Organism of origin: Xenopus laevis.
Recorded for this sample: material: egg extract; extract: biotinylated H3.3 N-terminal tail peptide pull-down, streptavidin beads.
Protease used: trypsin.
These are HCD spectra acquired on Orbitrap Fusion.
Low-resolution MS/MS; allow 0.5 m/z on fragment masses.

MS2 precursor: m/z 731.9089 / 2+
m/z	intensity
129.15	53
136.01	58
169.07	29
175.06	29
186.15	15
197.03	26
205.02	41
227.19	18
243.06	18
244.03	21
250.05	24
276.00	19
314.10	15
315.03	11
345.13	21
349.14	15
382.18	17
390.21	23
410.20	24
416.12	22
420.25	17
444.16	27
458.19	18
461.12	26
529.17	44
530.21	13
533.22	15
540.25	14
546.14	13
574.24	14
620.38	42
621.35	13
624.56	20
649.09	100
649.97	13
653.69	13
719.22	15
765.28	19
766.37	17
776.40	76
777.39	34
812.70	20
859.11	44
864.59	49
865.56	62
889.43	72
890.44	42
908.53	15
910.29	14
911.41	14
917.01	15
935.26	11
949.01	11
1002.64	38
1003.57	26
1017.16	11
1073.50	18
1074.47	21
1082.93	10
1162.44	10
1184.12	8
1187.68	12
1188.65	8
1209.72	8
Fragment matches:
y2 +CK: 250.05
y3 +V: 349.14
y4 +A: 420.25
y5 +L: 533.22
y6 +S: 620.38
y7 +V: 719.22
y8 +G: 776.40
y9 +L: 889.43
y10 +L: 1002.64
y11 +A: 1073.50
y12 +N: 1187.68
b2 +FG: 205.02
b3 +A: 276.00
b4 +N: 390.21
b5 +A: 461.12
b6 +L: 574.24
b5-NH3: 444.16
y6 isotope: 621.35
y8 isotope: 777.39
y9 isotope: 890.44
y10 isotope: 1003.57
y12 isotope: 1188.65
Call: FGANALLGVSLAVCK
Confidence in the match: 0.50
Alternatives: FGANAILGVSLAVCK (confidence 0.50)
The sequence fits with Ile and with Leu.
Observed mass: 1461.803 Da